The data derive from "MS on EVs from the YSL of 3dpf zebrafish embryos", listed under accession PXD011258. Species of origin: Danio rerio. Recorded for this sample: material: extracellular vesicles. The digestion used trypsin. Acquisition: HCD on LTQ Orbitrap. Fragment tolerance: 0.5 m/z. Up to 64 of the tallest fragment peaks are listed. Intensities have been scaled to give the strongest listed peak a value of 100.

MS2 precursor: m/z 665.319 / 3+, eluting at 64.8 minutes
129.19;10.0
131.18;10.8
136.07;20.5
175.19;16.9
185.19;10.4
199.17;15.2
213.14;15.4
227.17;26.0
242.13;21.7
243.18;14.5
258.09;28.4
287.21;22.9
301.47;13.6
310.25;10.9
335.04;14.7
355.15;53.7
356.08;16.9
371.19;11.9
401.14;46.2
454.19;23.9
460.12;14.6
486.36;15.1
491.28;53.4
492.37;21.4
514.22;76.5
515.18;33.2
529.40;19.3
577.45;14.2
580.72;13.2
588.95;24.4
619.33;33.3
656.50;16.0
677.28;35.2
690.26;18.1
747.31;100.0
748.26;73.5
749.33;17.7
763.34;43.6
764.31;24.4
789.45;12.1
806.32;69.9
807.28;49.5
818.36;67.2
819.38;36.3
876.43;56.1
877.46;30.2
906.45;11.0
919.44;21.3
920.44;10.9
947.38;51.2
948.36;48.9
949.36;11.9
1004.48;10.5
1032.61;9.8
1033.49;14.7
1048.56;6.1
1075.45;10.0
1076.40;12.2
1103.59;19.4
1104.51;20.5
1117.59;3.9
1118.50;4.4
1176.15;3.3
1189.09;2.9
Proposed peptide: (+57.02)-TQNIYELQEAGAQGVC(+57.02)R
Estimated confidence: 0.70
Observed mass: 1992.935 Da
Annotation: 136.07 = immonium Y, 175.19 = y1, 287.21 = b2, 310.25 = y5++, 335.04 = y2, 401.14 = b3, 491.28 = y4, 492.37 = y4 isotope, 514.22 = b4, 515.18 = b4 isotope, 529.40 = y10-H2O++, 588.95 = b9++, 619.33 = y5, 677.28 = b5, 690.26 = y6, 747.31 = y7, 806.32 = b6, 818.36 = y8, 819.38 = y8 isotope, 919.44 = b7, 920.44 = b7 isotope, 947.38 = y9, 1075.45 = y10